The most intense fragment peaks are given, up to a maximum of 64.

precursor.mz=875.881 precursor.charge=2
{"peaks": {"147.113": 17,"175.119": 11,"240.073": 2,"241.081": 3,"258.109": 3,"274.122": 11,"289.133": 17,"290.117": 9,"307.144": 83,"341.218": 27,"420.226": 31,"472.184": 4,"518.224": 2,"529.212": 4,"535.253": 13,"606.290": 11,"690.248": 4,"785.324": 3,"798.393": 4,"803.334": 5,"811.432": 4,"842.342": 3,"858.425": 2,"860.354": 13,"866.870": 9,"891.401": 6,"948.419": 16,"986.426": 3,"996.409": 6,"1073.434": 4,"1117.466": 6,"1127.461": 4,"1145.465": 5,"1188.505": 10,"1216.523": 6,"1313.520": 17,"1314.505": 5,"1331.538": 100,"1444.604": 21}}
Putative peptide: EEC(cam)DRLGPGMADIC(cam)K
Match confidence: very strong, 99%
Modified residues: carbamidomethylation on C3 and carbamidomethylation on C14 | Calculated monoisotopic mass: 1749.7484 Da | Explained intensity: 84% | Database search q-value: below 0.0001 | Species: Homo sapiens | Measured neutral mass: 1749.747 Da | Residues whose order the peaks leave open: E1-R5, P8-M10
Matched peaks: y1 (147.113), y2 (307.144), y3 (420.226), y4 (535.253), y5 (606.290), y8 (891.401), y9 (948.419), b5 (690.248), b6 (803.334), b7 (860.354), b10 (1145.465), b12 (1331.538), b13 (1444.604), y2-H2O (289.133), y2-NH3 (290.117), y4-NH3 (518.224), b2-H2O (241.081), b6-H2O (785.324), b7-H2O (842.342), b9-H2O (996.409), b10-H2O (1127.461), b12-H2O (1313.520), b12-NH3 (1314.505), a10 (1117.466), prec-H2O++ (866.870), IC(cam) internal (274.122), PGMAD internal (472.184)

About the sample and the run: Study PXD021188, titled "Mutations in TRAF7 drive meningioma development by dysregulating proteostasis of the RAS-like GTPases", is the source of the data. The biological material was derived from Homo sapiens. The sample: material: primary meningeal cells; extract: tryptic digest, total proteome. Proteins were proteolysed with trypsin. Acquisition instrument: Q Exactive HF.